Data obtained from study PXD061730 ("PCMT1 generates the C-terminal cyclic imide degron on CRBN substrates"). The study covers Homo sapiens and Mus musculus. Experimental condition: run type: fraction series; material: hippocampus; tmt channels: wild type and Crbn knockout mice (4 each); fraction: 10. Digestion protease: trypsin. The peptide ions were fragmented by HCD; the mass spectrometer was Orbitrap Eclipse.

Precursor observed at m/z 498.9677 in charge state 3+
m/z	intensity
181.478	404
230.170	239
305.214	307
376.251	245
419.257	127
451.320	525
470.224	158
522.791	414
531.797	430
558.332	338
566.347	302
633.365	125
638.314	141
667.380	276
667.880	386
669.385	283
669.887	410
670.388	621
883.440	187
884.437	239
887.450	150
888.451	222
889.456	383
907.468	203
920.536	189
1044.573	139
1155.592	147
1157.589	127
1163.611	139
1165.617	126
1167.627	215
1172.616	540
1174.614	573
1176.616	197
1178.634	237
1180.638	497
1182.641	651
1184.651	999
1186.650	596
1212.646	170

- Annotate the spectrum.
  y1 +K[TMTpro] = 451.32, y2 +D = 566.35, y6 = 920.54, b1 +[TMTpro]-N = 419.26, b7 = 1044.57, b7 2+ = 522.79, b2-NH3 = 558.33, cleaved tag = 305.21

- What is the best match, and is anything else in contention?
  [TMTpro]-NRPGSLDK[TMTpro], probable, 95%

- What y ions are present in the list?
  y1, y2 and y6.

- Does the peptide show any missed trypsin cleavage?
  Missed cleavages: none.

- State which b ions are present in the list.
  b1 and b7.

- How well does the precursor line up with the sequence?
  Against the calculated m/z of 498.9677, the error is +0.1 ppm.